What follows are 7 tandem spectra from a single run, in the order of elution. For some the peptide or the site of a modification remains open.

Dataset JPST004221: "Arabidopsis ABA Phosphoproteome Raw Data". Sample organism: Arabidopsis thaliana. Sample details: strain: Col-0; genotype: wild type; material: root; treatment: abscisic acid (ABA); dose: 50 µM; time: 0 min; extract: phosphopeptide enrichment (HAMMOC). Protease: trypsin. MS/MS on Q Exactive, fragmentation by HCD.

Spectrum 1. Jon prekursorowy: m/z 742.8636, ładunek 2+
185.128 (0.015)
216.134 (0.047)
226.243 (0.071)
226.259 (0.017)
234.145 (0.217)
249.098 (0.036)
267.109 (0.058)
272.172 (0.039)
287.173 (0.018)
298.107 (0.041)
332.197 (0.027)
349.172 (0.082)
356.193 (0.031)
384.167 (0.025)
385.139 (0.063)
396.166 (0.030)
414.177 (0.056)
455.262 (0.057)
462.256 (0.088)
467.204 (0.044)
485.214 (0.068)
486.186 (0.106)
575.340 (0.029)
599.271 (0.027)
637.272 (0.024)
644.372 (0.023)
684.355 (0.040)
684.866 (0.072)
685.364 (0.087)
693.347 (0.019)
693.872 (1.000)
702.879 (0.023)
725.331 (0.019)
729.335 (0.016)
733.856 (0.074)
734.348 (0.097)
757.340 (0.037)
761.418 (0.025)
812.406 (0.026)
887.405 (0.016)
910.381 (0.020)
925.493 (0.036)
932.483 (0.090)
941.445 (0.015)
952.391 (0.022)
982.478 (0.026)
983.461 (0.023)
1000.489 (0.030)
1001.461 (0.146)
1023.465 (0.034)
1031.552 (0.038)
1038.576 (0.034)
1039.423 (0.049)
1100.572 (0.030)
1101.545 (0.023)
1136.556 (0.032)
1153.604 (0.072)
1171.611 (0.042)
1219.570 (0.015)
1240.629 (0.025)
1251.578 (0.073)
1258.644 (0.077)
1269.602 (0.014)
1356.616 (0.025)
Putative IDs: {"KSAS(+79.97)VGNWILDSK": "99%"}
Chemical formula: C62H102N17O23P
Assigned peaks:
- 234.15: y2 +SK
- 349.17: y3 +D
- 462.26: y4 +L
- 575.34: y5 +I
- 761.42: y6 +W
- 932.48: y8 +GN
- 1031.55: y9 +V
- 1356.62: y12 +SAS(+79.97)
- 216.13: b2 +KS
- 287.17: b3 +A
- 910.38: b8
- 1023.47: b9 +I
- 1136.56: b10 +L
- 1251.58: b11 +D
- 1100.57: y10-H3PO4
- 1171.61: y11-H3PO4
- 1258.64: y12-H3PO4
- 356.19: b4-H3PO4
- 455.26: b5-H3PO4
- 812.41: b8-H3PO4
- 925.49: b9-H3PO4
- 1038.58: b10-H3PO4
- 1153.60: b11-H3PO4
- 1240.63: b12-H3PO4
- 693.87: parent-H3PO4(2+)
- 733.86: parent-H2O(2+)
- 734.35: parent-NH3(2+)

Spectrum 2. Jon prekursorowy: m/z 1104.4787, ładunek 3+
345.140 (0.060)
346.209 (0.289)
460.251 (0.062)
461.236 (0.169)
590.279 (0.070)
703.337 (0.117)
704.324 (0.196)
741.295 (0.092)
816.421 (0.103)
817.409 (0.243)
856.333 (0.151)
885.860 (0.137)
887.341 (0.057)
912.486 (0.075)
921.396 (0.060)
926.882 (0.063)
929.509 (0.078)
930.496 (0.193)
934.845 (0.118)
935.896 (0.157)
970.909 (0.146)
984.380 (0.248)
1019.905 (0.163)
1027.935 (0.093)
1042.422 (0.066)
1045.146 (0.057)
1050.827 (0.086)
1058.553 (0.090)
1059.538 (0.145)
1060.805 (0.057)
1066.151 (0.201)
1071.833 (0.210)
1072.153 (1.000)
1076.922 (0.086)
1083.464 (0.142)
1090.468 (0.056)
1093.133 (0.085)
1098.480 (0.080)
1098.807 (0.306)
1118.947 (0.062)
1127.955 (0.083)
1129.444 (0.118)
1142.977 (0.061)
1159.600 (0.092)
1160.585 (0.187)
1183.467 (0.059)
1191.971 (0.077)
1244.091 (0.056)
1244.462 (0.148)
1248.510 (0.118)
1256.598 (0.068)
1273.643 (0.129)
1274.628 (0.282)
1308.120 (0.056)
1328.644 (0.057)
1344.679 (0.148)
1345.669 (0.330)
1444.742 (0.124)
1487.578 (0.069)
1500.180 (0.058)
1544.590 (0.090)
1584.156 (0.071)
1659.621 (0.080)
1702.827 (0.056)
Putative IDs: {"TNES(+79.97)GEEM(+15.99)LKEHEEEVANTELLNENGAAK": "90%"}
Chemical formula: C131H212N37O59PS
Assigned peaks:
- 346.21: y4
- 460.25: y5 +N
- 703.34: y7 +NE
- 816.42: y8 +L
- 929.51: y9 +L
- 1058.55: y10 +E
- 1159.60: y11 +T
- 1273.64: y12 +N
- 1344.68: y13 +A
- 345.14: b3 +TNE
- 741.30: b12(2+)
- 934.85: b15(2+) +EEE
- 984.38: b16(2+) +V
- 1019.91: b17(2+) +A
- 1076.92: b18(2+) +N
- 1191.97: b20(2+) +TE
- 1248.51: b21(2+) +L
- 912.49: y9-NH3
- 1256.60: y12-NH3
- 1160.59: y21-H2O(2+)
- 885.86: b15-H3PO4(2+)
- 970.91: b17-H3PO4(2+)
- 1027.94: b18-H3PO4(2+)
- 1118.95: b19-NH3(2+)
- 1142.98: b20-H3PO4(2+)
- 1183.47: b20-NH3(2+)
- 1071.83: parent-H3PO4(3+)
- 1098.48: parent-H2O(3+)
- 1098.81: parent-NH3(3+)

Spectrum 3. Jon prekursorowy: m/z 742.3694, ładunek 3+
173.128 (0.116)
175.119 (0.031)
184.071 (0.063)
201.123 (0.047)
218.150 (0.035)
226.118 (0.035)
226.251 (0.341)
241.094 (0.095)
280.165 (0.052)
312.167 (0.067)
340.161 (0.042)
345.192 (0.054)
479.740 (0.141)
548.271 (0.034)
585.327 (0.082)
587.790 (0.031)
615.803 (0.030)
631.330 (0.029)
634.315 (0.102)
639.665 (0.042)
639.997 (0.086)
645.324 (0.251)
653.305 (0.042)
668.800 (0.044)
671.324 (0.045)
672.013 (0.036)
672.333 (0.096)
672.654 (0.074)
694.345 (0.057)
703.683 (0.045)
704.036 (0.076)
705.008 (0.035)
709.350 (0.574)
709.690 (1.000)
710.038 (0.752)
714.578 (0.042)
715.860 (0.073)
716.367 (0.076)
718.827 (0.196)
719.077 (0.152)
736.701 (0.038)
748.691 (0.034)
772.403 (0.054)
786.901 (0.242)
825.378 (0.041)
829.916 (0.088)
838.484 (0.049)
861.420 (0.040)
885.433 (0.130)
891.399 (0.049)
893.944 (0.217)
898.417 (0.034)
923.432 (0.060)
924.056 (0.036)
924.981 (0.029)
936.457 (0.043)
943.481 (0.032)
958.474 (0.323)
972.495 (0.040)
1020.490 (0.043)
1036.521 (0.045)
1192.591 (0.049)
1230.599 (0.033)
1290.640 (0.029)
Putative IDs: {"LPS(+79.97)FKPSVPPHPTEGYHVR": "99%"}
Chemical formula: C100H150N27O29P
Assigned peaks:
- 175.12: y1 +R
- 631.33: y5
- 861.42: y7 +TE
- 958.47: y8 +P
- 479.74: y8(2+)
- 548.27: y9(2+) +H
- 1192.59: y10 +P
- 645.32: y11(2+) +P
- 786.90: y14(2+) +PSV
- 653.31: b5
- 936.46: b8 +PSV
- 634.32: b11(2+) +PPH
- 587.79: y10-H2O(2+)
- 280.17: b3-H3PO4
- 838.48: b8-H3PO4
- 585.33: b11-H3PO4(2+)

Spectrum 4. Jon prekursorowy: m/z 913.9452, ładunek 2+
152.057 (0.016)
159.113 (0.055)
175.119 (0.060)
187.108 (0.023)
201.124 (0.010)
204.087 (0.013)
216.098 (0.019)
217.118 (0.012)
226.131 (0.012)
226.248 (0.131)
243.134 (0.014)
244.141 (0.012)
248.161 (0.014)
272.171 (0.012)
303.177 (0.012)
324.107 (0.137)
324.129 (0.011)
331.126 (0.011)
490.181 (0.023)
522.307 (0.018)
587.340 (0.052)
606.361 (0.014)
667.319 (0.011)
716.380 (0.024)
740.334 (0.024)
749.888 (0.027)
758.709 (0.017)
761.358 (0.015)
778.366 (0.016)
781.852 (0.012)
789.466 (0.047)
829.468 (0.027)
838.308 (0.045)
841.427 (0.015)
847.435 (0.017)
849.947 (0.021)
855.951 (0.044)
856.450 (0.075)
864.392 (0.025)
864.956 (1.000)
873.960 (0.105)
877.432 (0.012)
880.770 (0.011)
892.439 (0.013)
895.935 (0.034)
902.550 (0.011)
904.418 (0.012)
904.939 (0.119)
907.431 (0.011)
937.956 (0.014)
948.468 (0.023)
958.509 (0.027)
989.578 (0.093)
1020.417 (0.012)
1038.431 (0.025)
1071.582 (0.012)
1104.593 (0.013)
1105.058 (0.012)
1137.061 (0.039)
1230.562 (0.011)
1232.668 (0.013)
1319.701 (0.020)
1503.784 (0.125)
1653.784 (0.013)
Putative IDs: {"RS(+79.97)PSSQDSLPGIALYR": "98%"}
Chemical formula: C75H124N23O28P
Assigned peaks:
- 175.12: y1 +R
- 522.31: y4 +ALY
- 789.47: y7 +PGI
- 902.55: y8 +L
- 989.58: y9 +S
- 1104.59: y10 +D
- 1232.67: y11 +Q
- 1319.70: y12 +S
- 1503.78: y14 +PS
- 324.11: b2 +RS(+79.97)
- 838.31: b7
- 1038.43: b9 +SL
- 226.13: b2-H3PO4
- 490.18: b4-H2O
- 740.33: b7-H3PO4
- 1020.42: b9-H2O
- 864.96: parent-H3PO4(2+)
- 904.94: parent-H2O(2+)
- 201.12: int SL
- 216.10: int SQ
- 331.13: int SQD

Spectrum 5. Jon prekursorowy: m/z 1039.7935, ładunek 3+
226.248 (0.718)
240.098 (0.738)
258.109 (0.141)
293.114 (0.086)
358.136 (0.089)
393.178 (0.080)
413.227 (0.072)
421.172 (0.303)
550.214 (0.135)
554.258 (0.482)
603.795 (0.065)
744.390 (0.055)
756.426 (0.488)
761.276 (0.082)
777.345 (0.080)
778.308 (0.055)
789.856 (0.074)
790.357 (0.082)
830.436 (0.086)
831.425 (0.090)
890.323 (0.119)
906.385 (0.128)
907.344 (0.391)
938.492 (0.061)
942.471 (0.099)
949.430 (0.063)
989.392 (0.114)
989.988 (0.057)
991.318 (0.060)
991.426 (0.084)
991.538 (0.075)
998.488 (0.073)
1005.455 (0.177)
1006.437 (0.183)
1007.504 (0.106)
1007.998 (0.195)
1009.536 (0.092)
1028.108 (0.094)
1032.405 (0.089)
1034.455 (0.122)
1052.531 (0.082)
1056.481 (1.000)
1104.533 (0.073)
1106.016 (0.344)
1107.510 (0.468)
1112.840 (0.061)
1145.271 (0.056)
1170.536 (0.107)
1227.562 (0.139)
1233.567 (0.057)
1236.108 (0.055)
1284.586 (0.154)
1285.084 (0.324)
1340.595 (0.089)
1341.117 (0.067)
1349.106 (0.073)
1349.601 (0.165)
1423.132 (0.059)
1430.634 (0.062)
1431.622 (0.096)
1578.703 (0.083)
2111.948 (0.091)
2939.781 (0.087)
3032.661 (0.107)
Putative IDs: {"(+42.01)-SQYENNEVPYSSVGADEVPSS(+79.97)PPKATDK": "85%", "none of these": "15%"}
Chemical formula: C130H198N33O54P
Assigned peaks:
- 756.43: y7
- 1107.51: y10 +PSS(+79.97)
- 554.26: y10(2+)
- 603.80: y11(2+) +V
- 1578.70: y15
- 789.86: y15(2+)
- 2111.95: y20
- 1056.48: y20(2+)
- 1106.02: y21(2+) +V
- 1170.54: y22(2+) +E
- 1227.56: y23(2+) +N
- 1284.59: y24(2+) +N
- 1349.11: y25(2+) +E
- 1430.63: y26(2+) +Y
- 258.11: b2 +(+42.01)-SQ
- 421.17: b3 +Y
- 550.21: b4 +E
- 778.31: b6 +NN
- 907.34: b7 +E
- 413.23: y8-H3PO4(2+)
- 1009.54: y10-H3PO4
- 1340.60: y25-NH3(2+)
- 240.10: b2-H2O
- 761.28: b6-NH3
- 890.32: b7-NH3
- 989.39: b8-NH3
- 393.18: a3
- 293.11: int YE
- 358.14: int ENN
- 790.36: y15(2+) M+1
- 1285.08: y24(2+) M+1
- 1349.60: y25(2+) M+1

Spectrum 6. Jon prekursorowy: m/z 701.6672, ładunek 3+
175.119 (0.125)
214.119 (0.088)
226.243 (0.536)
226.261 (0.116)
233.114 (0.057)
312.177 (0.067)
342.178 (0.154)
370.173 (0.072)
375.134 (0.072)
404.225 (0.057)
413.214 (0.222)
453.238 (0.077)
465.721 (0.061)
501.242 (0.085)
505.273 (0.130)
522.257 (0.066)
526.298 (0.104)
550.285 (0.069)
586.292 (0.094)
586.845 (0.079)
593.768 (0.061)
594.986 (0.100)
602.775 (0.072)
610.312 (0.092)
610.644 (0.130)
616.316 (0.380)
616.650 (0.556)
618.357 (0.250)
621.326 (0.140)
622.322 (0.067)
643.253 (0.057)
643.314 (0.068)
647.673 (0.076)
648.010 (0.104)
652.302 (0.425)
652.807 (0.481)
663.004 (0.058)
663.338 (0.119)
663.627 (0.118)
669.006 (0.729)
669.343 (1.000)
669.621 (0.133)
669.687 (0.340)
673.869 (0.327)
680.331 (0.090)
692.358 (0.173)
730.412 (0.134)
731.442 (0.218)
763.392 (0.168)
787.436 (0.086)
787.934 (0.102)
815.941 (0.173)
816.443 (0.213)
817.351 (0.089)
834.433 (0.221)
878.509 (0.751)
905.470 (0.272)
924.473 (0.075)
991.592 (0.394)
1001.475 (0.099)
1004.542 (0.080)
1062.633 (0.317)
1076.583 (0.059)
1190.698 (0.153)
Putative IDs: {"S(+79.97)ASM(+15.99)GNLSALAVAAAAATHHR": "85%", "SAS(+79.97)M(+15.99)GNLSALAVAAAAATHHR": "10%"}
Same sequence; the site is what is uncertain.
Chemical formula: C83H140N29O31PS
Assigned peaks (first sequence):
- 175.12: y1 +R
- 312.18: y2 +H
- 550.29: y4 +TH
- 621.33: y5 +A
- 692.36: y6 +A
- 763.39: y7 +A
- 834.43: y8 +A
- 905.47: y9 +A
- 453.24: y9(2+)
- 1004.54: y10 +V
- 673.87: y14(2+)
- 730.41: y15(2+) +L
- 787.44: y16(2+) +N
- 815.94: y17(2+) +G
- 622.32: y19(3+) +SM(+15.99)
- 924.47: y19-NH3(2+)
- 375.13: b4-H3PO4
- 817.35: b9-H3PO4
- 1001.48: b11-H3PO4
- 669.01: parent-H3PO4(3+)
- 680.33: parent-CH4SO(3+)
- 669.34: parent-H3PO4(3+) M+1
- 787.93: y16(2+) M+1
- 816.44: y17(2+) M+1
Another precursor seems to contribute: VNQAIFLLTTGAR, 2+, precursor 702.40. Ions: b2 214.12, b3 342.18, y4 404.23, b4 413.21, y5 505.27, b5 526.30, y6 618.36, y7 731.44, y8 878.51, y9 991.59, y10 1062.63, y11 1190.70

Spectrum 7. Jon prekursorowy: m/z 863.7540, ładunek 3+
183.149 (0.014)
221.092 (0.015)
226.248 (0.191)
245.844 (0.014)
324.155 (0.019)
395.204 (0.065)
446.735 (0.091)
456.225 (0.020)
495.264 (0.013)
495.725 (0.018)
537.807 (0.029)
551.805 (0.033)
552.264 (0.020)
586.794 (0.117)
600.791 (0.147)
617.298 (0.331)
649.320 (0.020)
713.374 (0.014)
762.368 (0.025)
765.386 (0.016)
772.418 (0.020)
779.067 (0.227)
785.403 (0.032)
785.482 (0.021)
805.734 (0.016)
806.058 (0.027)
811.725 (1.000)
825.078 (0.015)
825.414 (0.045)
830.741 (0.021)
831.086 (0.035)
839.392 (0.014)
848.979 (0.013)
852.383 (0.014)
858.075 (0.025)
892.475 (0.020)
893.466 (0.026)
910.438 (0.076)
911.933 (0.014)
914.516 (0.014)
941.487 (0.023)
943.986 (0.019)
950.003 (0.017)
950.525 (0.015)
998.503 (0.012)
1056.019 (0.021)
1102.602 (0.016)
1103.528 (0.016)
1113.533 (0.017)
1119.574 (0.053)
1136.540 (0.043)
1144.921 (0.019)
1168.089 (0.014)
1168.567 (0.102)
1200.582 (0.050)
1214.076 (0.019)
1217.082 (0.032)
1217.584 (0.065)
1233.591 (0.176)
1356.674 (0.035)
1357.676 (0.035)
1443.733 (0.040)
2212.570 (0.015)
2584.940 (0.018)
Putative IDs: {"GVPPASNSRLS(+79.97)PLPPEPVGFDYGR": "45%", "GVPPAS(+79.97)NSRLSPLPPEPVGFDYGR": "40%", "none of these": "15%"}
Same sequence; the site is what is uncertain.
Assigned peaks (first sequence):
- 395.20: y3 +YGR
- 910.44: y8
- 1136.54: y10 +PE
- 1233.59: y11 +P
- 617.30: y11(2+)
- 1443.73: y13 +PL
- 1168.57: y21(2+)
- 1217.08: y22(2+) +P
- 811.73: y22(3+)
- 1356.67: b13
- 713.37: y13-H2O(2+)
- 1119.57: y21-H3PO4(2+)
- 1168.09: y22-H3PO4(2+)
- 831.09: parent-H3PO4(3+)
- 858.08: parent-NH3(3+)
- 324.16: int PPE
- 1217.58: y22(2+) M+1
- 1357.68: b13 M+1